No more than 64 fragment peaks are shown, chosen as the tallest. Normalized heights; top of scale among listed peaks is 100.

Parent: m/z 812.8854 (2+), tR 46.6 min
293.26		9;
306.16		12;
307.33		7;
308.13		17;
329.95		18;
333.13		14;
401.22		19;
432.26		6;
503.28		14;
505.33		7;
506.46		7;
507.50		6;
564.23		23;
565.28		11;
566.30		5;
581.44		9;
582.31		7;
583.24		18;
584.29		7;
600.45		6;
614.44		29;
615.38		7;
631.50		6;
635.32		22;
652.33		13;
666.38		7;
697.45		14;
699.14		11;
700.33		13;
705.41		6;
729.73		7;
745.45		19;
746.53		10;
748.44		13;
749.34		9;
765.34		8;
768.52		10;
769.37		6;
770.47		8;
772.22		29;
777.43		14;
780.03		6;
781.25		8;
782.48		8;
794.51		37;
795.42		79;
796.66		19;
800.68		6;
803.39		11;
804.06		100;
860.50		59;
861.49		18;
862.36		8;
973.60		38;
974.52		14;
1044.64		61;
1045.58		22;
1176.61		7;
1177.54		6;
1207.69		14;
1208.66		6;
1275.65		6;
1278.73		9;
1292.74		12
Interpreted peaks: y(3) = 333.13, y(4) = 432.26, y(5) = 503.28, y(6) = 631.50, y(7) = 745.45, y(8) = 860.50, y(9) = 973.60, y(10) = 1044.64, y(11) = 1207.69, y(12) = 1278.73, b(5) = 581.44, b(6) = 652.33, b(7) = 765.34, b(12) = 1292.74, y(6)-NH3 = 614.44, b(4)-NH3 = 401.22, b(5)-NH3 = 564.23, b(6)-NH3 = 635.32, b(7)-NH3 = 748.44, b(11)-NH3 = 1176.61, b(12)-NH3 = 1275.65, precursor-H2O++ = 804.06, b(5)-NH3 isotope = 565.28, y(6)-NH3 isotope = 615.38, y(7) isotope = 746.53, y(8) isotope = 861.49, y(9) isotope = 974.52, y(10) isotope = 1045.58, b(11)-NH3 isotope = 1177.54, y(11) isotope = 1208.66
What it could be:
1) QAM[Oxidation]AYAIDNQAVADK, probability 99%
Calculated monoisotopic mass: 1623.7563 Da
Error: -0.0 ppm
Matched intensity: 57%
Cleavages seen: 10 of 14
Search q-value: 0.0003
Protein match: Peptide/nickel transport system substrate-binding protein (HNR31_003217, A0A7W0C114)
Location: 354-368
Taxon: Thermaerobacillus caldiproteolyticus
Precursor neutral mass: 1623.756 Da

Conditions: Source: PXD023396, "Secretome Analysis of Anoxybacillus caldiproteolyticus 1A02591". In terms of species, the sample is from Thermaerobacillus caldiproteolyticus. Recorded for this sample: strain: 1A02591; material: culture supernatant (secretome); medium: casein medium (0.3% casein, 0.2% yeast extract, artificial seawater, pH 7.5); time: 12 h growth at 55°C; extract: TCA/acetone precipitated proteins, trypsin digest; genome: JAEILW000000000. Enzyme: trypsin. Peptides were fragmented with CID and the spectra were recorded on LTQ Orbitrap Elite. Fragments were measured at unit resolution, so match them within 0.5 m/z.